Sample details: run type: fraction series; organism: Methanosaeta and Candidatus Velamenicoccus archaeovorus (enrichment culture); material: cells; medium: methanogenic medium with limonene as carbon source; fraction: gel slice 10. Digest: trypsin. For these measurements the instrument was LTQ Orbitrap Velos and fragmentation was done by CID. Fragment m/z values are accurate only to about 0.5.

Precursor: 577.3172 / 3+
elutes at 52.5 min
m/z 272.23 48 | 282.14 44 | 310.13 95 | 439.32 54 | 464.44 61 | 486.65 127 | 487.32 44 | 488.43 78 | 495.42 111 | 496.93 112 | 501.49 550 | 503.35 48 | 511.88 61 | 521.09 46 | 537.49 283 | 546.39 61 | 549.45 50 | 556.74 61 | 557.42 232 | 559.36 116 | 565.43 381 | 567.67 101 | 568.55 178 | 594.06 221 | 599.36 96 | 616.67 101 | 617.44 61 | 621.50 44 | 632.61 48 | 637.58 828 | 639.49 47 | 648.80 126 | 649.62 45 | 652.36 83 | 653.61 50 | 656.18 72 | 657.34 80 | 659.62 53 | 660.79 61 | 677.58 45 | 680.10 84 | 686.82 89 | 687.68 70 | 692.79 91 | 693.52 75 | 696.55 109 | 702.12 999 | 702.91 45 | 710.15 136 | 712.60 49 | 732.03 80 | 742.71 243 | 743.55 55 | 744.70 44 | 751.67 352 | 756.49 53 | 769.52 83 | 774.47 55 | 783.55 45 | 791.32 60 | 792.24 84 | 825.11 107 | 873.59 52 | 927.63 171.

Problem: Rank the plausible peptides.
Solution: EVVESLTPFLEKNPK [0.99]

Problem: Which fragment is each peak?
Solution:
537.49  y9²⁺
594.06  y10²⁺
637.58  y11²⁺
702.12  y12²⁺
751.67  y13²⁺
657.34  b6
686.82  b12²⁺
310.13  b3-H2O
439.32  b4-H2O
501.49  y13³⁺ or b9²⁺
792.24  b14²⁺ or y14-H2O²⁺